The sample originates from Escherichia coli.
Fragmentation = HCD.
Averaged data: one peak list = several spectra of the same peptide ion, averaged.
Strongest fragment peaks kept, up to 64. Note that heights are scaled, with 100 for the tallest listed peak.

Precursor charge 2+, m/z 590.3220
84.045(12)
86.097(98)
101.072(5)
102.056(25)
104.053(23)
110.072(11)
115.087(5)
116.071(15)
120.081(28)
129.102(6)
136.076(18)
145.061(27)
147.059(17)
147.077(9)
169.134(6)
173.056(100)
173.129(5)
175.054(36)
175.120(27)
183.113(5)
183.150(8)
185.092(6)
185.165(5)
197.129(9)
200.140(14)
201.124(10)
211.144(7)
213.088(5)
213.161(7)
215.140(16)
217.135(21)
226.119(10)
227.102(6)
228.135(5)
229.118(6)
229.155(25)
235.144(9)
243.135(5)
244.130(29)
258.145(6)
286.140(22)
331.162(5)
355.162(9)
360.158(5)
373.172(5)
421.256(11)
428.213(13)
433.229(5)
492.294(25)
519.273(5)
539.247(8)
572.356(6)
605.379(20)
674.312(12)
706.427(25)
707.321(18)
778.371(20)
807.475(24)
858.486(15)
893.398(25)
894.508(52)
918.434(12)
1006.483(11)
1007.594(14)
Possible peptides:
1) (+43.01)-EISTTIAFVR (confidence 99%)
Calculated mass: 1178.6295 Da
Cleavages seen: 8 of 9
Organism: Escherichia coli
Fragment matches:
- 173.056: b1
- 86.097: imm L/I
- 894.508: y8
- 120.081: imm F
- 145.061: a1
- 175.120: y1
- 706.427: y6
- 102.056: imm E
- 492.294: y4
- 807.475: y7
- 286.140: b2
- 605.379: y5
- 215.140: internal TI
- 1007.594: y9
- 84.045: imm E-H2O
- 421.256: y3
- 201.124: internal IS
- 355.162: b3-H2O
- 197.129: internal TI-H2O
- 258.145: a2
- 373.172: b3
- 173.129: internal IS-CO
- 183.113: internal IS-H2O